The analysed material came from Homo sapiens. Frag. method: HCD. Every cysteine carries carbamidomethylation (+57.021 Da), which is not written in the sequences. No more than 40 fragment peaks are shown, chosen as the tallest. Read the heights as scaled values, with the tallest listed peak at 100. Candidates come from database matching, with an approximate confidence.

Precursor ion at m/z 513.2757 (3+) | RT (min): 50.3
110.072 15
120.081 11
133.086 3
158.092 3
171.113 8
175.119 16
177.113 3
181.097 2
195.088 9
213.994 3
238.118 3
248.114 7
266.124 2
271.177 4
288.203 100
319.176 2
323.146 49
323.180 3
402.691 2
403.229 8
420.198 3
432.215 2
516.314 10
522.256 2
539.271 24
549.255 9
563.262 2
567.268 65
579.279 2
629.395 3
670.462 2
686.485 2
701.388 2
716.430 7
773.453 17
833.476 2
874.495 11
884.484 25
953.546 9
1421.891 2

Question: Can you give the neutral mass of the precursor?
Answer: A neutral mass of 1536.805 Da follows from (m/z − 1.00728) × 3.

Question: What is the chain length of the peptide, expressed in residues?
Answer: 15 residues long.

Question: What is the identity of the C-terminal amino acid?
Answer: Arginine (R).

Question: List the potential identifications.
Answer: HGAGPFPTGSLLDLR (99%)

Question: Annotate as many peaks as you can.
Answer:
Imm-H	110.072
Imm-F	120.081
y1-NH3	158.092
y1	175.119
b2	195.088
b3-H2O	248.114
b3	266.124
y2-NH3	271.177
y2	288.203
b4	323.146
b9-H2O++	402.691
y3	403.229
b5	420.198
y4	516.314
a6	539.271
b6-H2O	549.255
b6	567.268
y5	629.395
y6	716.430
y7	773.453
y8	874.495
y9-H2O	953.546

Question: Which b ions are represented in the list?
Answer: b2, b3, b4, b5 and b6.

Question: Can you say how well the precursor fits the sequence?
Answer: Compared with the calculated m/z (513.2756), the error amounts to +0.3 ppm.

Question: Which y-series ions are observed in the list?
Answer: y1, y2, y3, y4, y5, y6, y7 and y8.